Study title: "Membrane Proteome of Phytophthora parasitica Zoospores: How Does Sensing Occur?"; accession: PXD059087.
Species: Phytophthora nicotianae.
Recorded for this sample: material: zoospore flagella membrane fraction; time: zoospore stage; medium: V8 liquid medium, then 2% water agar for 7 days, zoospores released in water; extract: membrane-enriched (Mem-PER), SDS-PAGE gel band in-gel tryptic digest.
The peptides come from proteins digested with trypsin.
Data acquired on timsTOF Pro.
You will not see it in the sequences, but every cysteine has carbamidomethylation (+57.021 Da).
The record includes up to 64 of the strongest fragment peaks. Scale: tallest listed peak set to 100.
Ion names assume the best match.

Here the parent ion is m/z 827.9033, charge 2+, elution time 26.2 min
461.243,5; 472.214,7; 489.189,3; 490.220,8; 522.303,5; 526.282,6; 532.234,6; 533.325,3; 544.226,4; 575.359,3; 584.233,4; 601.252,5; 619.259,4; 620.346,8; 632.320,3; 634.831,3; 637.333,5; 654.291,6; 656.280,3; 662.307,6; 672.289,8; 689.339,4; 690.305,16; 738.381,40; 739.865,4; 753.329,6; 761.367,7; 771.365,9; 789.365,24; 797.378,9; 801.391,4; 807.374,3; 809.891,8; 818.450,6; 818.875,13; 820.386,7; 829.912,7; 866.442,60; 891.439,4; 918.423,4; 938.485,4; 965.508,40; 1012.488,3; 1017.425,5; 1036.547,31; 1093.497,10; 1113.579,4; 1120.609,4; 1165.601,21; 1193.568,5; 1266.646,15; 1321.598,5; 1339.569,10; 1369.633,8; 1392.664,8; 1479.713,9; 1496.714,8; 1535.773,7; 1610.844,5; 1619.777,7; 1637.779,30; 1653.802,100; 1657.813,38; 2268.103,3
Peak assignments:
m/z 490.220: b5+
m/z 522.303: y4+
m/z 601.252: b6-H2O+
m/z 619.259: b6+
m/z 637.333: y5+
m/z 672.289: b7-H2O+
m/z 689.339: y12-H2O++
m/z 690.305: b7+
m/z 738.381: y6+
m/z 739.865: y13-H2O++
m/z 761.367: a8+
m/z 771.365: b8-H2O+
m/z 789.365: b8+
m/z 866.442: y7+
m/z 965.508: y8+
m/z 1036.547: y9+
m/z 1165.601: y10+
m/z 1266.646: y11+
m/z 1479.713: y13-NH3+
m/z 1496.714: y13+
Likeliest peptide: GTTETEAVQTDFLSR
Estimated confidence: very high
Other contenders: none in contention
Calculated mass: 1653.7846 Da
Precursor mass error: +4.5 ppm
Share of listed intensity explained: 45%
Cleavages seen: 9 of 14
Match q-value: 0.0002
Organism: Phytophthora nicotianae
Precursor neutral mass: 1653.792 Da
Residues whose order the peaks leave open: G1-T2, T3-E4, F12-R15